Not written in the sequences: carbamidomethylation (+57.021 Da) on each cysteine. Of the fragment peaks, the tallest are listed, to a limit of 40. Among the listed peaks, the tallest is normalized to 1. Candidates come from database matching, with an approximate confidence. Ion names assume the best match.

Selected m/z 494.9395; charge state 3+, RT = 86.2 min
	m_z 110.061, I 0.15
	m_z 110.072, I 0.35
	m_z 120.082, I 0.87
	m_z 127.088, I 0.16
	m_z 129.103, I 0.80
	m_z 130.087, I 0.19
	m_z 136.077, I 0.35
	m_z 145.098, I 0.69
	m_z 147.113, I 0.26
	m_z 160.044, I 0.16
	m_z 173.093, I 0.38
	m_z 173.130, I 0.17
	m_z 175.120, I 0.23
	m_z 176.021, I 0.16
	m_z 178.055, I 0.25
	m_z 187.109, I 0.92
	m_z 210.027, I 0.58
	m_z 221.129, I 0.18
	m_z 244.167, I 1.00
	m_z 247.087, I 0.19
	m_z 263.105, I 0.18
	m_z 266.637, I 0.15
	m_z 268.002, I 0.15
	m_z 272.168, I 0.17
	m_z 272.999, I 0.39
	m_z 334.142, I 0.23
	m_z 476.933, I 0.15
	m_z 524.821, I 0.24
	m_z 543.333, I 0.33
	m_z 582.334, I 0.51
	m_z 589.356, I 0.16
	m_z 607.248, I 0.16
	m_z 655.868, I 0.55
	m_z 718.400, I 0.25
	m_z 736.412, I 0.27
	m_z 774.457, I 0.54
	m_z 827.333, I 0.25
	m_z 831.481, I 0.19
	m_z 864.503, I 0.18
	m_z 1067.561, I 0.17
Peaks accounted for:
- 147.113: y1 +K
- 244.167: y2 +P
- 736.412: y6
- 864.503: y7 +K
- 524.821: y9^2 +AL
- 582.334: y10^2 +D
- 655.868: y11^2 +F
- 173.093: b2 +AT
- 129.103: y1-18
- 130.087: y1-17
- 145.098: a2
- 263.105: internal-FD
- 334.142: internal-FDA
- 110.072: immonium H
- 120.082: immonium F
Likeliest peptide: ATFDALKNQLHPK, probability 0.99
Explained intensity: 50% | Bonds covered: 7 of 12 | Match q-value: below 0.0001 | Measured neutral mass: 1481.797 Da | Order not fixed by the main ion series: A1-T2, A5-L6, N8-H11

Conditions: Digestion enzyme: trypsin. The peptides were measured on Q Exactive.